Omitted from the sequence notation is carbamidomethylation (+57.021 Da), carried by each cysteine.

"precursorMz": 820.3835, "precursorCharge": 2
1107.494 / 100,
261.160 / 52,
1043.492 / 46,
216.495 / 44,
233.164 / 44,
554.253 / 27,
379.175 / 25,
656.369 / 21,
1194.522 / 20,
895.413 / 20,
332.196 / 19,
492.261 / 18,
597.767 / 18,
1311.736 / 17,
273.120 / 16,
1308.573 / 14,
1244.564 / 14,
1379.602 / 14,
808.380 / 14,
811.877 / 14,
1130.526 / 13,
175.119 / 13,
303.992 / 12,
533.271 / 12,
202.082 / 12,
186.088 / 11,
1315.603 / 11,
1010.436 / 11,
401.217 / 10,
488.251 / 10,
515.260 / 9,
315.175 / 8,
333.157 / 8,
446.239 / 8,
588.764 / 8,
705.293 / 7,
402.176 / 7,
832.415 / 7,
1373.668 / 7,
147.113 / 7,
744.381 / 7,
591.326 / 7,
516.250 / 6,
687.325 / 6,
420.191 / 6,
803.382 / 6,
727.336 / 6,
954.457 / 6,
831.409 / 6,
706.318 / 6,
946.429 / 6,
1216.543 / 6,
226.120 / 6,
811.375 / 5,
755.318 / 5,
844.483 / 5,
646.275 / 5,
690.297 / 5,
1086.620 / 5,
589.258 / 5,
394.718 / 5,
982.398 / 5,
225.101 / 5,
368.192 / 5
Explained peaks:
y1 +R	175.12
y3 +GM[Oxidation]	379.18
y4 +L	492.26
y5 +V	591.33
y7 +GC	808.38
y8 +S	895.41
y9 +D	1010.44
y10 +P	1107.49
y10++	554.25
y11 +S	1194.52
y11++	597.77
y12 +N	1308.57
y13 +A	1379.60
y13++	690.30
b2 +IF	261.16
b3 +A	332.20
b4 +N	446.24
b5 +S	533.27
y3-CH4SO	315.18
y7-CH4SO	744.38
y8-CH4SO	831.41
y10-CH4SO	1043.49
y11-CH4SO	1130.53
y11-H2O++	588.76
y11-NH3++	589.26
y12-NH3++	646.28
y13-CH4SO	1315.60
y14-NH3++	755.32
b5-H2O	515.26
b5-NH3	516.25
b7-H2O	727.34
b12-NH3	1244.56
a2	233.16
precursor-H2O++	811.38
precursor-NH3++	811.88
AN internal	186.09
NS internal	202.08
ANS internal	273.12
FAN internal	333.16
First choice: IFANSPDSGCVLGM[Oxidation]R
Probability correct: 0.99
PTMs: oxidation on M14
Molecular formula: C68H110N20O23S2
Calculated monoisotopic mass: 1638.7494 Da
Intensity explained: 74%
Cleavages seen: 11 of 14
Source protein: ATP-dependent 6-phosphofructokinase, muscle type (PFKM, Q0IIG5)
Taxon: Bos taurus
Neutral mass: 1638.752 Da
Stretches of unproven order: I1-F2, G9-C10, G13-M14

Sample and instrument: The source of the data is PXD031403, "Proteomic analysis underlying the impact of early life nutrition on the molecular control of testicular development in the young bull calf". Species: Bos taurus. Sample details: material: testes parenchyma. Enzyme: trypsin. Data were collected with HCD fragmentation on Q Exactive.